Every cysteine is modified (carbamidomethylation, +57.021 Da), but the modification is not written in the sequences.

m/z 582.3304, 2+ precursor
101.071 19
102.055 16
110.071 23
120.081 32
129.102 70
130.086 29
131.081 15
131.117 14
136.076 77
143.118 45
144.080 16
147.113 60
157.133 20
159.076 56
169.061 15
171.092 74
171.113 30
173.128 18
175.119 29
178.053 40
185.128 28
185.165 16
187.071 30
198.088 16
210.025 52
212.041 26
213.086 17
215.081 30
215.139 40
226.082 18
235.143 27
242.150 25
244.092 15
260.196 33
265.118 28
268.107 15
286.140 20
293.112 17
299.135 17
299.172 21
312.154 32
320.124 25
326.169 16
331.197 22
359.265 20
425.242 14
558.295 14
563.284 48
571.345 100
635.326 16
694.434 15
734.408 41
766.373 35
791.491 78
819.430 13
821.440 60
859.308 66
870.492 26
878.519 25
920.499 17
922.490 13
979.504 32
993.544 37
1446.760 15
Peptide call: GLDSPLHVVAR (confidence 0.99)
Modifications: none
Molecular formula: C51H86N16O15
Theoretical neutral mass: 1162.6459 Da
Backbone bonds with an ion: 6 of 10
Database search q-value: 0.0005
From protein: Ankyrin repeat and SOCS box protein 9 (Asb9, Q91ZT8)
Protein's organism: Mus musculus
Neutral mass: 1162.646 Da
Peak annotations: y1 at 175.119 | y6 at 694.434 | y7 at 791.491 | y8 at 878.519 | y9 at 993.544 | b2 at 171.113 | b3 at 286.140 | b8 at 819.430 | a2 at 143.118 | imm. H at 110.071

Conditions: This one is from Mus musculus. Sample details: material: testis; genotype: Dnali1 knockout; treatment: anti-DNALI1 immunoprecipitation; extract: anti-DNALI1 immunoprecipitate; method: Orbitrap Fusion HCD DDA. Digest: trypsin. Fragment peaks have been charge-reduced to 1+ wherever their charge could be determined.